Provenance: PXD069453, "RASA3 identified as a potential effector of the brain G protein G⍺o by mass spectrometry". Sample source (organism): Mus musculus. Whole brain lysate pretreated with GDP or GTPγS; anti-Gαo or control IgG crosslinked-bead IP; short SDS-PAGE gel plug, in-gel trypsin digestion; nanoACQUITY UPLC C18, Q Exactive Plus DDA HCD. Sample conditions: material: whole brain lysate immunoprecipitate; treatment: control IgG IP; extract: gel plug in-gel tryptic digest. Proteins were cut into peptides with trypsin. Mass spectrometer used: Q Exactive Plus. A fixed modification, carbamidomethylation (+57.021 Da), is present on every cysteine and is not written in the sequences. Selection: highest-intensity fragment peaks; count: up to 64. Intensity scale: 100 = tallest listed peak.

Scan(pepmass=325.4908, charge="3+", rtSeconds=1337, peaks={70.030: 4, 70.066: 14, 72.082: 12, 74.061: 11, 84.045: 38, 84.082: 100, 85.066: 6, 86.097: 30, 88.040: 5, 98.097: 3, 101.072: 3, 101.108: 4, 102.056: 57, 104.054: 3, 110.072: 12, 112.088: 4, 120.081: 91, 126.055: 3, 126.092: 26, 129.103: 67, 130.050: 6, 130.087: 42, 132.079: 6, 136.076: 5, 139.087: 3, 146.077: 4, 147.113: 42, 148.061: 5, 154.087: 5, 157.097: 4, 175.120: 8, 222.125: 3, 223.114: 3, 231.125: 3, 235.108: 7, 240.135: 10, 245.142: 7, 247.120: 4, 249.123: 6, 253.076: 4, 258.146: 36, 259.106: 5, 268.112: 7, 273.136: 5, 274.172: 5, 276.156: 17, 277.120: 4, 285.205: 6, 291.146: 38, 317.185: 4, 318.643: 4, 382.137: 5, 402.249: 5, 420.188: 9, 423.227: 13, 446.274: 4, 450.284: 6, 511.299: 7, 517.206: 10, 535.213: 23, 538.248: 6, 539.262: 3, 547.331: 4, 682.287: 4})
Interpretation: (+42.01)-KHEDFEK - strong, 85%
PTMs: acetylation on the N-terminus | Molecular formula: C43H63N11O15 | Error: +0.1 ppm | Cleavages seen: 4 of 6 | Species: Mus musculus | Measured neutral mass: 973.451 Da | Order not shown by the fragments: K1-E3
Peak annotations: 74.061 -> y1^2+, 84.045 -> immonium E-18, 84.082 -> immonium K-17, 88.040 -> immonium D, 101.108 -> immonium K, 102.056 -> immonium E, 110.072 -> immonium H, 120.081 -> immonium F, 129.103 -> y1-18, 130.087 -> y1-17, 146.077 -> b2-17^2+, 147.113 -> y1, 258.146 -> y2-18, 268.112 -> b4-17^2+, 276.156 -> y2, 291.146 -> b2-17, 382.137 -> internal HED, 420.188 -> b3-17, 423.227 -> y3, 535.213 -> b4-17, 538.248 -> y4, 682.287 -> b5-17